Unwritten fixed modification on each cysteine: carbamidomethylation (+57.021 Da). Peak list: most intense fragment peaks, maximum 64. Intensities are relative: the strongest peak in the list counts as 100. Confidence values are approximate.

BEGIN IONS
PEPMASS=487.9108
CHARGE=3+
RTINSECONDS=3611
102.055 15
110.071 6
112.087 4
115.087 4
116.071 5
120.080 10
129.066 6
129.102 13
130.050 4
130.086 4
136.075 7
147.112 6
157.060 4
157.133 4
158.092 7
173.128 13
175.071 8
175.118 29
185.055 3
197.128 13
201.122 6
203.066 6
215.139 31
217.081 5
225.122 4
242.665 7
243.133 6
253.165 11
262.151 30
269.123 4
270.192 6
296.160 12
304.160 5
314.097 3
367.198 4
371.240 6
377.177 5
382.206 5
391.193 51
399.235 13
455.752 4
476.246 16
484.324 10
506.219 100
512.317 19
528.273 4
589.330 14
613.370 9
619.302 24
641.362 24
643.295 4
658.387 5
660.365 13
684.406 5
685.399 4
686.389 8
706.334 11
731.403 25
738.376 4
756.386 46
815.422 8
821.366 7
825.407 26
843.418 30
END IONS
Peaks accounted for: y1 +R = 175.118 | y2 +E = 304.160 | y3 +S = 391.193 | y4 +D = 506.219 | y5 +L = 619.302 | y6 +S = 706.334 | y7 +D = 821.366 | b2 +IR = 270.192 | b3 +E = 399.235 | b4 +L = 512.317 | b5 +E = 641.362 | b6 +D = 756.386 | b7 +S = 843.418 | y1-NH3 = 158.092 | b2-NH3 = 253.165 | b3-NH3 = 382.206 | b6-H2O = 738.376 | b7-H2O = 825.407 | a3 = 371.240 | a4 = 484.324 | a7 = 815.422 | int(SL-CO) = 173.128 | int(DS-CO) = 175.071 | int(DS-H2O) = 185.055 | int(SL) = 201.122 | int(DS) = 203.066 | int(EL-CO) = 215.139 | int(SE) = 217.081 | int(EL-H2O) = 225.122 | int(EL) = 243.133 | int(RELE) = 528.273 | immonium E = 102.055 | immonium R-NH3 = 112.087
Proposed peptide: IRELEDSLDSER - near certain
PTMs: none; Elemental formula: C59H100N18O25; Calculated mass: 1460.7107 Da; Precursor error: -0.1 ppm; Explained intensity: 68%; Species: Mytilus edulis; Measured neutral mass: 1460.711 Da; Order not shown by the fragments: I1-R2

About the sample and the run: organism=Mytilus edulis. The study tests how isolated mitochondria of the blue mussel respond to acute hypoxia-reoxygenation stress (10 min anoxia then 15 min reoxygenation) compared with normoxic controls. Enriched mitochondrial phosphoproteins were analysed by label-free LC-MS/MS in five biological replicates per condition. Recorded for this sample: material: digestive gland mitochondria; extract: phosphoprotein enrichment; treatment: normoxic control. Proteolysis: trypsin. Mass spectrometer used: Q Exactive.